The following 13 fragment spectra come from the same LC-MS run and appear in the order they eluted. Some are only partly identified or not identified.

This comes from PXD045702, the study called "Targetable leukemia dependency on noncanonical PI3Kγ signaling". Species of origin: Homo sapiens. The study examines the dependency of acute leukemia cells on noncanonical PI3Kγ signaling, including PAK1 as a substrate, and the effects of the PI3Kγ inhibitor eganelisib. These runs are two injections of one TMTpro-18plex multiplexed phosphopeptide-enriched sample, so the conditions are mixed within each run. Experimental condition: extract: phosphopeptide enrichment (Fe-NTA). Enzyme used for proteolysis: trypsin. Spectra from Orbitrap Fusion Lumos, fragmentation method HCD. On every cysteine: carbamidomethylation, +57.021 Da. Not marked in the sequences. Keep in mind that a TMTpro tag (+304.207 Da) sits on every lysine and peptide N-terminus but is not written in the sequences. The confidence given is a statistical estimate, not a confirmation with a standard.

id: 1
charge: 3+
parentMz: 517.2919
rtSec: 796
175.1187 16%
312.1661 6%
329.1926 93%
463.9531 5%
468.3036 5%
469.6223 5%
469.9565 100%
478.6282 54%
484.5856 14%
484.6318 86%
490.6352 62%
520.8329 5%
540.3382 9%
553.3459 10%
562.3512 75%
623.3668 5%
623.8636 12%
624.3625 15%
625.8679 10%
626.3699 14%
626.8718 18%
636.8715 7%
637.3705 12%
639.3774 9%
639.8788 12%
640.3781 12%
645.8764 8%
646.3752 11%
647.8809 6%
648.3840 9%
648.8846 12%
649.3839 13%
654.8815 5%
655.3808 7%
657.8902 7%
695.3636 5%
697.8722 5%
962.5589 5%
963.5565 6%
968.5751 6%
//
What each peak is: 175.1187: y1 | 329.1926: y3 | 520.8329: b4^2+ | 312.1661: y3-17 | 562.3512: b5-98^2+ | 639.3774: b7-98^2+ | 484.6318: precursor-98^3+ | 639.8788: b7-98^2+ M+1 | 640.3781: b7-98^2+ M+2
Leading candidate: KTTTT[+79.9663]PGR
Probability: 90%
Theoretical neutral mass: 1548.8522 Da

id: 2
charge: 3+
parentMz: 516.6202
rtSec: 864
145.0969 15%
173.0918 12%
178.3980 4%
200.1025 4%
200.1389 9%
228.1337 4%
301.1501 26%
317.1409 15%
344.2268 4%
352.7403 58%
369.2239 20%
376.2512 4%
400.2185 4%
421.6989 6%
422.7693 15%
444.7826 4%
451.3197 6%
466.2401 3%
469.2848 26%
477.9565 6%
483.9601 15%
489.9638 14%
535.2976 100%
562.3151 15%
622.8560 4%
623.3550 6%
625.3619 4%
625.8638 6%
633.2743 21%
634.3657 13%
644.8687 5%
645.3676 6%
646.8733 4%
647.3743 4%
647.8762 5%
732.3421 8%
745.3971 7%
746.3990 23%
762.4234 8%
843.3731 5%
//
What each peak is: 451.3197: y1 | 352.7403: y3^2+ | 376.2512: b1 | 562.3151: b3 | 344.2268: y3-17^2+ | 444.7826: y5-98^2+ | 746.3990: b5-98 | 483.9601: precursor-98^3+
Leading candidate: AADTT[+79.9663]PRK
Probability: 90%
Other possibilities: AADT[+79.9663]TPRK (5%)
The fragments leave the site open.
Theoretical neutral mass: 1546.8366 Da

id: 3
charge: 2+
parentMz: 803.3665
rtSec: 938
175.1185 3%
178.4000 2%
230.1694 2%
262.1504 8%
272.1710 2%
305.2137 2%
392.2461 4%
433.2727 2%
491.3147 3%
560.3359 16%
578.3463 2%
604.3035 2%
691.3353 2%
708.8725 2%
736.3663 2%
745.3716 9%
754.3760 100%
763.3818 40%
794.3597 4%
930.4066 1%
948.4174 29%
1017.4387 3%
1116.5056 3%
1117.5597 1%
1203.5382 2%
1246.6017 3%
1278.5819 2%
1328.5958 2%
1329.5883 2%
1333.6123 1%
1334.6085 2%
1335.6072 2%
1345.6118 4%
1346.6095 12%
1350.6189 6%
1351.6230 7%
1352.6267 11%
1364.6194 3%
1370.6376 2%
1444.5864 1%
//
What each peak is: 175.1185: y1 | 262.1504: y2 | 604.3035: y5 | 691.3353: y6 | 948.4174: y8 | 392.2461: b1 | 491.3147: b2 | 930.4066: y8-18 | 1017.4387: y9-98 | 1116.5056: y10-98 | 560.3359: b3-98 | 1117.5597: b8-98 | 1246.6017: b9-98 | 754.3760: precursor-98^2+ | 794.3597: precursor-18^2+ | 305.2137: cleaved tag
Leading candidate: SVS[+79.9663]PCSNVESR
Probability: 99%
Theoretical neutral mass: 1604.7190 Da

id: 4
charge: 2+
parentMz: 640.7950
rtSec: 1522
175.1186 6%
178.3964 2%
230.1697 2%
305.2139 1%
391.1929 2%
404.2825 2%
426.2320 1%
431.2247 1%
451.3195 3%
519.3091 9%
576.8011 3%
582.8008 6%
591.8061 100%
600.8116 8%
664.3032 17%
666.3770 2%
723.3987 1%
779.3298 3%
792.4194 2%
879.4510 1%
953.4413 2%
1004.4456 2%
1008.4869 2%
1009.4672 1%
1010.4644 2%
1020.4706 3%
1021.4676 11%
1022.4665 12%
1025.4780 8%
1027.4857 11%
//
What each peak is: 175.1186: y1 | 391.1929: y3 | 404.2825: b1 | 519.3091: b2 | 666.3770: b3 | 723.3987: b4 | 664.3032: y6-98 | 779.3298: y7-98 | 792.4194: b5-98 | 879.4510: b6-98 | 1008.4869: b7-98 | 591.8061: precursor-98^2+ | 305.2139: cleaved tag
Leading candidate: VDFGS[+79.9663]SER
Probability: 95%
Theoretical neutral mass: 1279.5770 Da

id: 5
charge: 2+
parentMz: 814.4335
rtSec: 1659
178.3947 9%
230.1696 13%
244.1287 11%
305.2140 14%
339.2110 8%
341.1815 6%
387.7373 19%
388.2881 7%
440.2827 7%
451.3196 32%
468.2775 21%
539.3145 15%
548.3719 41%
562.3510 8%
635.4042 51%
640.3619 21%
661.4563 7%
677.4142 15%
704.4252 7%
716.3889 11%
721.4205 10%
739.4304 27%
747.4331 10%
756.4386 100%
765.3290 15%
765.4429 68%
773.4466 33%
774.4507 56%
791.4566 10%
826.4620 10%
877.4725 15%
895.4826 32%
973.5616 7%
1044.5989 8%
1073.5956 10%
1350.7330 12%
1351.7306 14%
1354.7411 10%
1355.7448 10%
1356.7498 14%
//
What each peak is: 451.3196: y1 | 635.4042: y3 | 468.2775: b1 | 539.3145: b2 | 640.3619: b3 | 739.4304: b4 | 826.4620: b5 | 704.4252: y4-98 | 791.4566: y5-98 | 721.4205: b4-18 | 895.4826: b6-98 | 440.2827: a1 | 765.4429: precursor-98^2+ | 305.2140: cleaved tag
Leading candidate: YATVSS[+79.9663]PSK
Probability: 99%
Theoretical neutral mass: 1626.8515 Da

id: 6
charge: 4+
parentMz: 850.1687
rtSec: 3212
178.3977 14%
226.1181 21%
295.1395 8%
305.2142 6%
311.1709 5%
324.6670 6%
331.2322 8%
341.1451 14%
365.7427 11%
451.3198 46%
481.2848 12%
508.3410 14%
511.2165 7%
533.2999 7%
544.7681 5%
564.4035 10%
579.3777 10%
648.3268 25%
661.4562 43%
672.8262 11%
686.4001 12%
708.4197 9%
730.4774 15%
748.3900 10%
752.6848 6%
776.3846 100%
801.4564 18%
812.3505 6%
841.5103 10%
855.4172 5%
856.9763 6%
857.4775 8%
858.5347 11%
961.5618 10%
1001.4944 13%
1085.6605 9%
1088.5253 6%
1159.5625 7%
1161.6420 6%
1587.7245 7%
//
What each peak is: 451.3198: y1 | 564.4035: y2 | 661.4562: y3 | 331.2322: y3^2+ | 533.2999: b2 | 648.3268: b3 | 776.3846: b4 | 1001.4944: b6 | 1088.5253: b7 | 1159.5625: b8 | 1587.7245: b12 | 730.4774: y4-98 | 365.7427: y4-98^2+ | 858.5347: y5-98 | 1085.6605: y7-98 | 856.9763: y13-98^2+ | 748.3900: a4 | 226.1181: QP internal | 341.1451: DQP internal | 305.2142: cleaved tag | 857.4775: y13-98^2+ M+1
Leading candidate: NNDQPQSANANEPQDSTVNLQS[+79.9663]PLK
Probability: 99%
Theoretical neutral mass: 3396.6444 Da

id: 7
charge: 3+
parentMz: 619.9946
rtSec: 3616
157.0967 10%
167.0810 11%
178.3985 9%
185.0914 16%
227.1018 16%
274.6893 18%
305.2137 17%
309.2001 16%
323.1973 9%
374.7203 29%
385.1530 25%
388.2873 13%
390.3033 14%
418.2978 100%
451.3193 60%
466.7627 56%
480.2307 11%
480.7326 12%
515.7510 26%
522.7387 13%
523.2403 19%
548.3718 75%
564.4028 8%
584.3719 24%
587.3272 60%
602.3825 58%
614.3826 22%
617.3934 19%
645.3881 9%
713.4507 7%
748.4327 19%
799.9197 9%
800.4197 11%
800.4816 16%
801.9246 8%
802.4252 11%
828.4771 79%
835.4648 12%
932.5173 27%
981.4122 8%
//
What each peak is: 451.3193: y1 | 548.3718: y2 | 274.6893: y2^2+ | 515.7510: y6^2+ | 418.2978: b1 | 602.3825: b3 | 828.4771: b5 | 617.3934: y3-98 | 309.2001: y3-98^2+ | 748.4327: y4-98 | 374.7203: y4-98^2+ | 835.4648: y5-98 | 932.5173: y6-98 | 466.7627: y6-98^2+ | 584.3719: b3-18 | 390.3033: a1 | 800.4816: a5 | 157.0967: PS-28 internal | 167.0810: PS-18 internal | 185.0914: PS internal | 227.1018: PE internal | 305.2137: cleaved tag
Leading candidate: LPSPEPSMS[+79.9663]PK
Probability: 99%
Theoretical neutral mass: 1856.9604 Da

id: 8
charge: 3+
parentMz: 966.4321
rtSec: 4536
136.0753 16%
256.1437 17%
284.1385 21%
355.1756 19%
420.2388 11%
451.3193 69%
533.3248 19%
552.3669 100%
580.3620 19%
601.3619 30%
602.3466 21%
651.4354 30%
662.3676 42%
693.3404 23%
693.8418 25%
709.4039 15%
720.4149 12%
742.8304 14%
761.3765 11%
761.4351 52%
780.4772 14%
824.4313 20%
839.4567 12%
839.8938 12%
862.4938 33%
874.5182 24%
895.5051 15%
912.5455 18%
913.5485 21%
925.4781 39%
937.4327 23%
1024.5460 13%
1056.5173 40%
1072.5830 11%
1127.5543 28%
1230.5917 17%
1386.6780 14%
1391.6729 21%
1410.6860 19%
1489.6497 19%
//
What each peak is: 451.3193: y1 | 552.3669: y2 | 651.4354: y3 | 780.4772: y4 | 895.5051: y5 | 1024.5460: y6 | 420.2388: b1 | 533.3248: b2 | 662.3676: b3 | 761.4351: b4 | 874.5182: b5 | 1072.5830: b7-98 | 136.0753: immonium Y
Leading candidate: DIEVLS[+79.9663]EDT[+79.9663]DYEEDEVTK
Probability: 70%
Other possibilities: DIEVLS[+79.9663]EDTDY[+79.9663]EEDEVTK (20%)
The fragments leave the site open.

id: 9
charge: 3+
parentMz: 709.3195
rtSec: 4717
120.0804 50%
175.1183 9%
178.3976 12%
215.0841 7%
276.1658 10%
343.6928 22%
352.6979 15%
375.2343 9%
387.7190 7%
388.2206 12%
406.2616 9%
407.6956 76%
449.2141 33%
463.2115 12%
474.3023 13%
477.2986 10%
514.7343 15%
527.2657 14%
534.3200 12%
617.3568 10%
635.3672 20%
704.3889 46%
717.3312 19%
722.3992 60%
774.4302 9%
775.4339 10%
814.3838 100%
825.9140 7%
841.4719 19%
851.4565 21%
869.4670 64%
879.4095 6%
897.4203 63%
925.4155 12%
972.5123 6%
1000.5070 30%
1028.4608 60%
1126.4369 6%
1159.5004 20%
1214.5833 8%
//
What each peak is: 175.1183: y1 | 276.1658: y2 | 375.2343: y3 | 474.3023: y4 | 717.3312: y5 | 814.3838: y6 | 407.6956: y6^2+ | 1126.4369: y8 | 406.2616: b1 | 477.2986: b2 | 534.3200: b3 | 635.3672: b4 | 722.3992: b5 | 869.4670: b6 | 1000.5070: b7 | 897.4203: y7-98 | 449.2141: y7-98^2+ | 1028.4608: y8-98 | 514.7343: y8-98^2+ | 1159.5004: y9-98 | 617.3568: b4-18 | 704.3889: b5-18 | 851.4565: b6-18 | 1214.5833: b9-98 | 841.4719: a6 | 972.5123: a7 | 120.0804: immonium F
Leading candidate: TAGTSFMMT[+79.9663]PY[+79.9663]VVTR
Probability: 99%
Theoretical neutral mass: 2124.9351 Da

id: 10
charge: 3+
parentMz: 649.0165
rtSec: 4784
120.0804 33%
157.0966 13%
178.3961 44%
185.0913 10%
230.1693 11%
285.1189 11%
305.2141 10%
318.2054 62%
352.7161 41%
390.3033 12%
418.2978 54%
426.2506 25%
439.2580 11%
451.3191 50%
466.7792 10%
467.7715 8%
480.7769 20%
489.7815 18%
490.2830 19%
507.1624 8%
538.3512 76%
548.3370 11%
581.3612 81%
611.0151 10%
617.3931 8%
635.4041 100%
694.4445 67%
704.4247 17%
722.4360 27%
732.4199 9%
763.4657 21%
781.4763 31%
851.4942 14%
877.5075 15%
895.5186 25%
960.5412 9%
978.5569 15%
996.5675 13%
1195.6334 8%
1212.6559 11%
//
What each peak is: 451.3191: y1 | 538.3512: y2 | 635.4041: y3 | 318.2054: y3^2+ | 418.2978: b1 | 581.3612: b2 | 694.4445: b3 | 781.4763: b4 | 895.5186: b5 | 996.5675: b6 | 617.3931: y3-18 | 704.4247: y4-98 | 352.7161: y4-98^2+ | 851.4942: y5-98 | 426.2506: y5-98^2+ | 763.4657: b4-18 | 877.5075: b5-18 | 978.5569: b6-18 | 1212.6559: b8-98 | 390.3033: a1 | 157.0966: PS-28 internal | 185.0913: PS internal | 120.0804: immonium F | 305.2141: cleaved tag
Leading candidate: IYISNTFS[+79.9663]PSK
Probability: 99%
Theoretical neutral mass: 1944.0255 Da

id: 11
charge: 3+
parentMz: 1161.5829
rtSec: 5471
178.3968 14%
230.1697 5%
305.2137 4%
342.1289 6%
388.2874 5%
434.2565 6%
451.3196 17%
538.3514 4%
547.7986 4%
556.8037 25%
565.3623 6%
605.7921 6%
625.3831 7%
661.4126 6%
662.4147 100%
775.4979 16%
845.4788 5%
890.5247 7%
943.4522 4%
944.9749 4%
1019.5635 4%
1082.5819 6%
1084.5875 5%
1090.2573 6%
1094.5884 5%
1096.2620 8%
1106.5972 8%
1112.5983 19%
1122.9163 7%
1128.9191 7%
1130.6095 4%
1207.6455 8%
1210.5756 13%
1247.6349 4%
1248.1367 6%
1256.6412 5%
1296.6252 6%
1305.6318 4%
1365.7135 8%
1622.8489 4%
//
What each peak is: 451.3196: y1 | 565.3623: y2 | 662.4147: y3 | 775.4979: y4 | 890.5247: y5 | 1019.5635: y6 | 1106.5972: y7 | 1207.6455: y8 | 1365.7135: y10 | 1622.8489: y13 | 434.2565: b1 | 943.4522: b5 | 845.4788: b5-98 | 1210.5756: b8-98 | 605.7921: b8-98^2+ | 1305.6318: b23-98^2+ | 1128.9191: precursor-98^3+ | 305.2137: cleaved tag
Leading candidate: EVS[+79.9663]SRPST[+79.9663]PGLSVVSGISATSEDIPNK
Probability: 25%
Other possibilities: EVS[+79.9663]SRPS[+79.9663]TPGLSVVSGISATSEDIPNK (15%); EVSS[+79.9663]RPST[+79.9663]PGLSVVSGISATSEDIPNK (15%); EVS[+79.9663]SRPSTPGLS[+79.9663]VVSGISATSEDIPNK (10%)
The fragments leave the site open.

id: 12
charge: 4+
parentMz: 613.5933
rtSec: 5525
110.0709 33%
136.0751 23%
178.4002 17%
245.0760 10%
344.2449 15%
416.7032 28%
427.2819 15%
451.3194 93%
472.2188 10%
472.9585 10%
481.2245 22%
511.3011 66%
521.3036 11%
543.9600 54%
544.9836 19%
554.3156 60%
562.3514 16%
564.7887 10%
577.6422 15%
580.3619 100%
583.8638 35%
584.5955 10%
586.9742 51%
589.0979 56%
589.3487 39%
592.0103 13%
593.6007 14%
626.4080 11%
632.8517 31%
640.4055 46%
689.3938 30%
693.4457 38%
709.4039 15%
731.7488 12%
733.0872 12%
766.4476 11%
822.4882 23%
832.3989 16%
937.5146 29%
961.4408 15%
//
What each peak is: 451.3194: y1 | 580.3619: y2 | 693.4457: y3 | 822.4882: y4 | 937.5146: y5 | 344.2449: b3^2+ | 632.8517: b8^2+ | 689.3938: b9^2+ | 543.9600: b11^3+ | 586.9742: b12^3+ | 562.3514: y2-18 | 427.2819: b5-98^2+ | 583.8638: b8-98^2+ | 640.4055: b9-98^2+ | 766.4476: b11-98^2+ | 589.0979: precursor-98^4+ | 245.0760: DE internal | 110.0709: immonium H | 589.3487: precursor-98^4+ M+1
Leading candidate: LLRPS[+79.9663]LAELHDELEK
Probability: 99%
Theoretical neutral mass: 2450.3431 Da

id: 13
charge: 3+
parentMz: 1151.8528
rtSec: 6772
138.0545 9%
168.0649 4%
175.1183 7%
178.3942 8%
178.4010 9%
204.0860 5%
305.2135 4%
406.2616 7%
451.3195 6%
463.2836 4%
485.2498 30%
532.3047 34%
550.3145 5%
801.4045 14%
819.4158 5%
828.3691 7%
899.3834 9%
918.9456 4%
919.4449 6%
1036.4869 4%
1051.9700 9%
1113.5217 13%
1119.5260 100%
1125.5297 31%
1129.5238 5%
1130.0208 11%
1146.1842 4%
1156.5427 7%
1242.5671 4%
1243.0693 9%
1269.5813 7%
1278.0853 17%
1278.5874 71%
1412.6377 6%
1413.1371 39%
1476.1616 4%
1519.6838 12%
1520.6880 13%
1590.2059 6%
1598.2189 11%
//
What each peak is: 175.1183: y1 | 485.2498: y3 | 828.3691: y6 | 1156.5427: y10 | 1519.6838: y13 | 1129.5238: y19^2+ | 1242.5671: y21^2+ | 1412.6377: y25^2+ | 406.2616: b1 | 463.2836: b2 | 899.3834: b6 | 1278.0853: b21^2+ | 532.3047: b3-98 | 801.4045: b6-98 | 918.9456: b15-98^2+ | 1146.1842: precursor-17^3+ | 305.2135: cleaved tag | 919.4449: b15-98^2+ M+1 | 1130.0208: y19^2+ M+1 | 1243.0693: y21^2+ M+1 | 1520.6880: y13 M+1
Leading candidate: TGS[+79.9663]PGDAPERPPLCDFSEGLSAPMDFYR
Probability: 90%
Theoretical neutral mass: 3452.5379 Da